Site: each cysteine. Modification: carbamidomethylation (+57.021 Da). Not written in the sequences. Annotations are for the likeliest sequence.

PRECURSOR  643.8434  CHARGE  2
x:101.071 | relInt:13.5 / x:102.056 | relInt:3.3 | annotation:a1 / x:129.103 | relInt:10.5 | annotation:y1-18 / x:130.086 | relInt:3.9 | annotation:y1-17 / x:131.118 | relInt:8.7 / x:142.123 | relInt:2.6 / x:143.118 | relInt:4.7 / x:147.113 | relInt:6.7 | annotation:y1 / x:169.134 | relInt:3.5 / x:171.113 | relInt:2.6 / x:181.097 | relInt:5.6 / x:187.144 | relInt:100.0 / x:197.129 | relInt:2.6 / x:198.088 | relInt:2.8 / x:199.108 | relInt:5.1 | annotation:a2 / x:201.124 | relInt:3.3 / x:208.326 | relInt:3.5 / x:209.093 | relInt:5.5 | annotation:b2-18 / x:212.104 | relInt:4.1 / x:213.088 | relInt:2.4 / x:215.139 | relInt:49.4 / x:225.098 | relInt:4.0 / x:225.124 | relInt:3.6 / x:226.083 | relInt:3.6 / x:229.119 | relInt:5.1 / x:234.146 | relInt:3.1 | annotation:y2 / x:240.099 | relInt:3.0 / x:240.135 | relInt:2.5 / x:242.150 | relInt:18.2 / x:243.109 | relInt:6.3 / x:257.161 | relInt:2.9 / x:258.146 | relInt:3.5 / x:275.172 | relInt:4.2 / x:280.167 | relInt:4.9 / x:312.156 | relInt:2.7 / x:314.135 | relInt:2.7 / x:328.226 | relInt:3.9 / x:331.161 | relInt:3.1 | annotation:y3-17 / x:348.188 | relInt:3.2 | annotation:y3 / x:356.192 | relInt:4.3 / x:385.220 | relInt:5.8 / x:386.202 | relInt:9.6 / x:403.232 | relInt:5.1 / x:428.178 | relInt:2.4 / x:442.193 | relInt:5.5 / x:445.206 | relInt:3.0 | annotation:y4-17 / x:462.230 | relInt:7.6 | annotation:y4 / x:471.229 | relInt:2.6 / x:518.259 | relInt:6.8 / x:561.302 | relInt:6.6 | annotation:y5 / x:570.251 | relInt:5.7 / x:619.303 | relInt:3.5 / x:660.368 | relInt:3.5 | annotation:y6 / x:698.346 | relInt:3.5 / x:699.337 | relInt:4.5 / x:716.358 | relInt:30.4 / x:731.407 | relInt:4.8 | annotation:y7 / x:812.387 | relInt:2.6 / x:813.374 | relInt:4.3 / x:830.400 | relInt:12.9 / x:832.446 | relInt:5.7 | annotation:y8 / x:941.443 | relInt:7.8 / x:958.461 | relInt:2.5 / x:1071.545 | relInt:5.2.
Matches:
#1 EPVETAVVNNSK [90%]
Elemental formula: C54H91N15O21
Error: +16.2 ppm
Explained intensity: 16%
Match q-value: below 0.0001
Precursor neutral mass: 1285.672 Da
Stretches of unproven order: E1-E4
Probably mixed in: TIIQNPTDQQK/2 at m/z 643.34, with 215.14 [b2], 275.17 [y2], 328.23 [b3], 403.23 [y3], 518.26 [y4], 619.30 [y5], 716.36 [y6], 830.40 [y7], 958.46 [y8], 1071.55 [y9]

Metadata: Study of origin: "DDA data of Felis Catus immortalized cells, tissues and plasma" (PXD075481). Sample origin: Felis catus. Experimental condition: material: brain tissue; health: healthy. Protease for the digest: trypsin. Acquired on Q Exactive HF with HCD.